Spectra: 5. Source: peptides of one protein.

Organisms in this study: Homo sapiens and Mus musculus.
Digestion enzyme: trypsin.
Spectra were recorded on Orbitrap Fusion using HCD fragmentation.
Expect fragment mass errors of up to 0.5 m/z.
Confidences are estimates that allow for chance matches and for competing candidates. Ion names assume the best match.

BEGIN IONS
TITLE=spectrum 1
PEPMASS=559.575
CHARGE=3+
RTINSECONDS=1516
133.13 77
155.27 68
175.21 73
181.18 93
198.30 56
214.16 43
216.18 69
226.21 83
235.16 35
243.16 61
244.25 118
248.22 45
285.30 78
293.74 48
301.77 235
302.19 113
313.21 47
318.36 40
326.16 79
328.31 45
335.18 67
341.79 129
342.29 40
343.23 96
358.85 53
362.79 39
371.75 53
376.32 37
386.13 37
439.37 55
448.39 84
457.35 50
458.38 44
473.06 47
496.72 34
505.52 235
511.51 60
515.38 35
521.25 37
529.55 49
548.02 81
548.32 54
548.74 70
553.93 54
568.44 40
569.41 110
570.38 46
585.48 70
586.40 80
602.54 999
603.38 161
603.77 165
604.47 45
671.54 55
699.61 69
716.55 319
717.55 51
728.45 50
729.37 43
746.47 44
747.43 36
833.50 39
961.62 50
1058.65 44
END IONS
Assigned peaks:
m/z 175.21: y_1+
m/z 335.18: y_2+
m/z 448.39: y_3+
m/z 505.52: y_4+
m/z 602.54: y_5+
m/z 301.77: y_5++
m/z 716.55: y_6+
m/z 244.25: b_2+
m/z 343.23: b_3+
m/z 457.35: b_4+
m/z 586.40: b_5+
m/z 746.47: b_6+
m/z 833.50: b_7+
m/z 961.62: b_8+
m/z 226.21: b_2-H2O+
m/z 439.37: b_4-H2O+
m/z 568.44: b_5-H2O+
m/z 569.41: b_5-NH3+
m/z 728.45: b_6-H2O+
m/z 570.38: b_5-NH3+ iso1
m/z 603.38: y_5+ iso1
Rank 1: QDVNEC(cam)SQNPGLC(cam)R
Match probability: 99%

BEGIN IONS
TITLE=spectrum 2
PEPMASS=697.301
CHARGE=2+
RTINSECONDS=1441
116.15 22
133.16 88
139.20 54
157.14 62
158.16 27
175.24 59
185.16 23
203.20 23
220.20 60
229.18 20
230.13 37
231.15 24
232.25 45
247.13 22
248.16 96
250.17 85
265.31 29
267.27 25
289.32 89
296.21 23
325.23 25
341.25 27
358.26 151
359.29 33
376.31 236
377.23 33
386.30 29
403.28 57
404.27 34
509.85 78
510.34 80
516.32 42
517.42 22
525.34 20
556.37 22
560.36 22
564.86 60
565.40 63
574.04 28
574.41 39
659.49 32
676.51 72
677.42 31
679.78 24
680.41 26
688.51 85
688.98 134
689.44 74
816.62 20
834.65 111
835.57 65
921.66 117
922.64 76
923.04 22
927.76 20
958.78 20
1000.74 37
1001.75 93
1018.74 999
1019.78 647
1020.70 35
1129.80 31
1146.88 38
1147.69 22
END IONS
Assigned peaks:
m/z 175.24: y_1+
m/z 232.25: y_2+
m/z 289.32: y_3+
m/z 403.28: y_4+
m/z 516.32: y_5+
m/z 676.51: y_6+
m/z 834.65: y_8+
m/z 921.66: y_9+
m/z 1018.74: y_10+
m/z 574.04: y_11++
m/z 248.16: b_2+
m/z 376.31: b_3+
m/z 560.36: b_5+
m/z 386.30: y_4-NH3+
m/z 659.49: y_6-NH3+
m/z 816.62: y_8-H2O+
m/z 1000.74: y_10-H2O+
m/z 1001.75: y_10-NH3+
m/z 230.13: b_2-H2O+
m/z 358.26: b_3-H2O+
m/z 133.16: a_1+
m/z 220.20: a_2+
m/z 688.51: parent-H2O++
m/z 377.23: b_3+ iso1
m/z 677.42: y_6+ iso1
m/z 835.57: y_8+ iso1
m/z 922.64: y_9+ iso1
m/z 1019.78: y_10+ iso1
Rank 1: C(cam)SQPSGTC(cam)LNGGR
Match probability: 99%

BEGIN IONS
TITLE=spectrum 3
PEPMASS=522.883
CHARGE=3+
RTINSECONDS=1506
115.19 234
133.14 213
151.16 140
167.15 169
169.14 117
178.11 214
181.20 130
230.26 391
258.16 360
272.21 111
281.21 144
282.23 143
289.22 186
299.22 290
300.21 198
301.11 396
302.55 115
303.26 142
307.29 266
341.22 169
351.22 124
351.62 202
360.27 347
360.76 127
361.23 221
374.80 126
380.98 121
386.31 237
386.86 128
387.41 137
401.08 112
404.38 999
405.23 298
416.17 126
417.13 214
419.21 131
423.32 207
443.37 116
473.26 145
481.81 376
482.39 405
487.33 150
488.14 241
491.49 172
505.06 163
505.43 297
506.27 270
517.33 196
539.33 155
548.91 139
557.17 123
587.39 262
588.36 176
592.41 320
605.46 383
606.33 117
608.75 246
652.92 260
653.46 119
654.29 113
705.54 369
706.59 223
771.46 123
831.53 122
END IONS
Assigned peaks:
m/z 307.29: y_2+
m/z 404.38: y_3+
m/z 505.43: y_4+
m/z 592.41: y_5+
m/z 705.54: y_6+
m/z 481.81: y_8++
m/z 289.22: b_2+
m/z 605.46: b_5+
m/z 272.21: b_2-NH3+
m/z 473.26: b_4-H2O+
m/z 587.39: b_5-H2O+
m/z 386.31: b_3-H2O+ or y_3-H2O+
m/z 517.33: parent-H2O+++
m/z 405.23: y_3+ iso1
m/z 606.33: b_5+ iso1
m/z 706.59: y_6+ iso1
Rank 1: C(cam)QDSNPC(cam)LSTPC(cam)K
Match probability: 99%

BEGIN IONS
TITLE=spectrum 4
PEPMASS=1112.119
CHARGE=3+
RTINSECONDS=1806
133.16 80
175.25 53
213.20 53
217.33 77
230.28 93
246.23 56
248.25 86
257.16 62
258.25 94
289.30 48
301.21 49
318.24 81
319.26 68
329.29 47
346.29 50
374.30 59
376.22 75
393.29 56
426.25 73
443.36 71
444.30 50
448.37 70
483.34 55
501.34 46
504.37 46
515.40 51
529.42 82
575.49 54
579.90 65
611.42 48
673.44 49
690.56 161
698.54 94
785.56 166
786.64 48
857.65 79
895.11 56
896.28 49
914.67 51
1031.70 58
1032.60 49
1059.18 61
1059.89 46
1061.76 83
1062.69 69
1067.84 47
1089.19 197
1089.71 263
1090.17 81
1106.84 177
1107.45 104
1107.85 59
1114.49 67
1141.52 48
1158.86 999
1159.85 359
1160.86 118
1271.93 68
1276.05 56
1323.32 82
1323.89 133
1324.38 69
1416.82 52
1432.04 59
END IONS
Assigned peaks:
m/z 175.25: y_1+
m/z 448.37: y_3+
m/z 611.42: y_4+
m/z 698.54: y_5+
m/z 785.56: y_6+
m/z 914.67: y_7+
m/z 1061.76: y_8+
m/z 1158.86: y_9+
m/z 579.90: y_9++
m/z 1271.93: y_10+
m/z 1323.32: y_23++
m/z 248.25: b_2+
m/z 376.22: b_3+
m/z 504.37: b_4+
m/z 575.49: b_5+
m/z 690.56: b_6+
m/z 1089.19: b_20++
m/z 318.24: y_2-NH3+
m/z 230.28: b_2-H2O+
m/z 673.44: b_6-NH3+
m/z 786.64: y_6+ iso1
m/z 1062.69: y_8+ iso1
m/z 1159.85: y_9+ iso1
Rank 1: SC(cam)QQADPC(cam)ASNPC(cam)ANGGQC(cam)LPFESSYIC(cam)R
Match probability: 99%

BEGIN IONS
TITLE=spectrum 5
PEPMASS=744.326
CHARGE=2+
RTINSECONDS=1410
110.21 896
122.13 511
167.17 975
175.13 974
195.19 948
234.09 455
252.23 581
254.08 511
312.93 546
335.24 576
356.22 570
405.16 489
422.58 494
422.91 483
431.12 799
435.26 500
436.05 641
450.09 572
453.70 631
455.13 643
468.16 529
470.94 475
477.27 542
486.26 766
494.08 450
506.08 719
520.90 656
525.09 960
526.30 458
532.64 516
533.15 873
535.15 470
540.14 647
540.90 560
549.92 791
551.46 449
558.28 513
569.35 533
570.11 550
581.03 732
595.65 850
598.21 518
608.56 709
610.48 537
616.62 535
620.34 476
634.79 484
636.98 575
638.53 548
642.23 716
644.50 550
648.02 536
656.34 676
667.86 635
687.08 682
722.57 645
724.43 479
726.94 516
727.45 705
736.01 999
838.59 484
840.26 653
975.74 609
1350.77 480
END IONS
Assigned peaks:
m/z 175.13: y_1+
m/z 724.43: y_6+
m/z 838.59: y_7+
m/z 975.74: y_8+
m/z 1350.77: y_12+
m/z 195.19: b_2+
m/z 252.23: b_3+
m/z 234.09: b_3-H2O+
m/z 335.24: b_4-H2O+
m/z 167.17: a_2+
Rank 1: HGGTC(cam)HNEIGSYR
Match probability: 99%

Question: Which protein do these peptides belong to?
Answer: Neurogenic locus notch homolog protein 1 (Notch1, Q01705, Mus musculus).